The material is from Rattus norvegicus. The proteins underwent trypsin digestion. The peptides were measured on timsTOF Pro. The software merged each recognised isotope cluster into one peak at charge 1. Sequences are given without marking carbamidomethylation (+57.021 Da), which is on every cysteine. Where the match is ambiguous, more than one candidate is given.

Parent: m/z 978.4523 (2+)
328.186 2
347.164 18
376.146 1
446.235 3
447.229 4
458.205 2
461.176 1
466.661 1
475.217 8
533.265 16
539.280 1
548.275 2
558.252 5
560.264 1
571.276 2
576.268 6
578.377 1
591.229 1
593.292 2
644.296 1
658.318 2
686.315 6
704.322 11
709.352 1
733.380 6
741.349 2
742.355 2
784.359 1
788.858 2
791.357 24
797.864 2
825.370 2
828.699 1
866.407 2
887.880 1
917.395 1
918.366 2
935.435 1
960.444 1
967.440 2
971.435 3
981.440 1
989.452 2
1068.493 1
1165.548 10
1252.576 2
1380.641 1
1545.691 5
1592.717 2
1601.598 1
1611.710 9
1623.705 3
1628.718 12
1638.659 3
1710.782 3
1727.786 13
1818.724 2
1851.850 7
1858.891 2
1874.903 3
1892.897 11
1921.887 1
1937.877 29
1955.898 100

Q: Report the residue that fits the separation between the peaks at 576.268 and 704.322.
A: The observed gap, 128.054, agrees with the residue mass of glutamine (Q), 128.059.

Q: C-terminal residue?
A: Residue: arginine (R).

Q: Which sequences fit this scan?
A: DIVM(ox)TQSPTSM(ox)SISVGDR - 99%

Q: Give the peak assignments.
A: y3+ +GDR 347.164, y4+ +V 446.235, y5+ +S 533.265, y7+ +SI 733.380, y9+ +SM(ox) 967.440, y10+ +T 1068.493, y11+ +P 1165.548, y12+ +S 1252.576, y13+ +Q 1380.641, y14++ +T 741.349, y15+ +M(ox) 1628.718, y16+ +V 1727.786, b3+ +DIV 328.186, b4+ +M(ox) 475.217, b5+ +T 576.268, b6+ +Q 704.322, b7+ +S 791.357, b9+ +PT 989.452, y14-CH4SO++ 709.352, y15-NH3+ 1611.710, b5-H2O+ 558.252, b6-H2O+ 686.315, b9-H2O+ 971.435, b15-NH3+ 1592.717, a4+ 447.229, a5+ 548.275, p+ 1955.898

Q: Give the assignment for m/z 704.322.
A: It is b6+ at m/z 704.322: the first 6 residues (DIVMTQ), charge 1+.

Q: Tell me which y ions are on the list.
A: y3, y4, y5, y7, y9, y10, y11, y12, y13, y14, y15 and y16.

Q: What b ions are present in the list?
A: b3, b4, b5, b6, b7 and b9.